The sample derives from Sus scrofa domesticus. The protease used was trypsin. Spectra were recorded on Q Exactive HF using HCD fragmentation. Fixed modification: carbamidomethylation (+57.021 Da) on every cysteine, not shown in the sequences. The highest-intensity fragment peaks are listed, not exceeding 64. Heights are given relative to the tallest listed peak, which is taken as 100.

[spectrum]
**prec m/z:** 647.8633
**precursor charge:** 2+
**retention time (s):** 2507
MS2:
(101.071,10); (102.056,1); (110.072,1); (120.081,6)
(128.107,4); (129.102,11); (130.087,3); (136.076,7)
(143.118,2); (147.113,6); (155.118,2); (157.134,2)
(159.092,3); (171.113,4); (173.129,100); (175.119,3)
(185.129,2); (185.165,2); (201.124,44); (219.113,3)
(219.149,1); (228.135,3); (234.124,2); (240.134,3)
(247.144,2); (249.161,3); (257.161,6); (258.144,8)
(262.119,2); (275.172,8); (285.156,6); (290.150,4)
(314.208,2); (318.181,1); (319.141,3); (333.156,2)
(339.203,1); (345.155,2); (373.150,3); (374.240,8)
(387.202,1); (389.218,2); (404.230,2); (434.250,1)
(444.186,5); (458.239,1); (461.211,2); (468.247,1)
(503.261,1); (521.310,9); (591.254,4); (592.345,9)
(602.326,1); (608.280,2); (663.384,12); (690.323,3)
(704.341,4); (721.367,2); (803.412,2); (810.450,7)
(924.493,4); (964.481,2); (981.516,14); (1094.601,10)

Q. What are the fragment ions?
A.
| m/z | ion |
|---|---|
| 101.071 | imm. Q |
| 120.081 | imm. F |
| 129.102 | y1-H2O |
| 130.087 | y1-NH3 |
| 143.118 | internal-LG-CO |
| 147.113 | y1 |
| 171.113 | internal-LG |
| 173.129 | a2 |
| 201.124 | b2 |
| 219.113 | internal-FA |
| 219.149 | internal-FV-CO |
| 228.135 | internal-VQ |
| 234.124 | internal-NF-CO |
| 247.144 | internal-FV |
| 257.161 | y2-H2O |
| 258.144 | y2-NH3 |
| 262.119 | internal-NF |
| 275.172 | y2 |
| 285.156 | internal-LGN |
| 290.150 | internal-FAA |
| 314.208 | b3 |
| 318.181 | internal-AFV |
| 319.141 | internal-GNF |
| 333.156 | internal-NFA |
| 374.240 | y3 |
| 389.218 | internal-AAFV |
| 468.247 | b5-NH3 |
| 521.310 | y4 |
| 592.345 | y5 |
| 663.384 | y6 |
| 810.450 | y7 |
| 924.493 | y8 |
| 964.481 | y9-NH3 |
| 981.516 | y9 |
| 1094.601 | y10 |

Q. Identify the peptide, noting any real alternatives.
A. TVLGNFAAFVQK 0.99

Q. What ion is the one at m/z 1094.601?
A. The ion observed at m/z 1094.601 is y10. It represents the last 10 residues (LGNFAAFVQK), charge 1+.

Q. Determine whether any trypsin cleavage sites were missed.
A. It has none.

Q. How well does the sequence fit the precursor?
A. m/z (calc) = 647.8613; error = +3.0 ppm.

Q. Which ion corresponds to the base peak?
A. Ion a2 is the peak at m/z 173.129: the first 2 residues (TV), charge 1+, minus CO.